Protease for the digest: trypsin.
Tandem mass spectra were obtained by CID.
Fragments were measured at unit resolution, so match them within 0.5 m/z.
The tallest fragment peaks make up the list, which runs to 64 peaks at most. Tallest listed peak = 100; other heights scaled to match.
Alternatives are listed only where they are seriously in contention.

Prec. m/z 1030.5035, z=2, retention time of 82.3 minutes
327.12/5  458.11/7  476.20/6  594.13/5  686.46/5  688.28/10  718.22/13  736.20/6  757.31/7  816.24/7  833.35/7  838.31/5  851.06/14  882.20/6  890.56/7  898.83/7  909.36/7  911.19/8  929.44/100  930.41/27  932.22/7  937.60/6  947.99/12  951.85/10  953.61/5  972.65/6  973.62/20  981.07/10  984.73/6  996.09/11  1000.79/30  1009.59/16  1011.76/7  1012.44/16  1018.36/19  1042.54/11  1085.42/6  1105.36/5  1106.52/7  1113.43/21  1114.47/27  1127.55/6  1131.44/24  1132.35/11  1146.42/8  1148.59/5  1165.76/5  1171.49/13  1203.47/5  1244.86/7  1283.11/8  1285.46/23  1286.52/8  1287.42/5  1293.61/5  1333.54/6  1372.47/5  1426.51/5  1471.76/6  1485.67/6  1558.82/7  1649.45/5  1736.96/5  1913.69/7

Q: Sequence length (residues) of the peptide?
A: 19 amino acid residues.

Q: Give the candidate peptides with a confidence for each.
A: DLMAASWNELPGSLVEEAK [99%]

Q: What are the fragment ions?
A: 458.11: y4-H2O, 476.20: y4, 688.28: y6, 736.20: y13^2+, 851.06: y16^2+, 929.44: y9, 930.41: y9 iso1, 1018.36: b9, 1042.54: y10, 1113.43: b10-H2O, 1114.47: b10-NH3, 1131.44: b10, 1132.35: b10 iso1, 1171.49: y11, 1285.46: b12 or y12, 1372.47: b13, 1471.76: y13, 1485.67: b14, 1558.82: y14, 1913.69: b18

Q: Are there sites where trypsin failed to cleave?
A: There are none.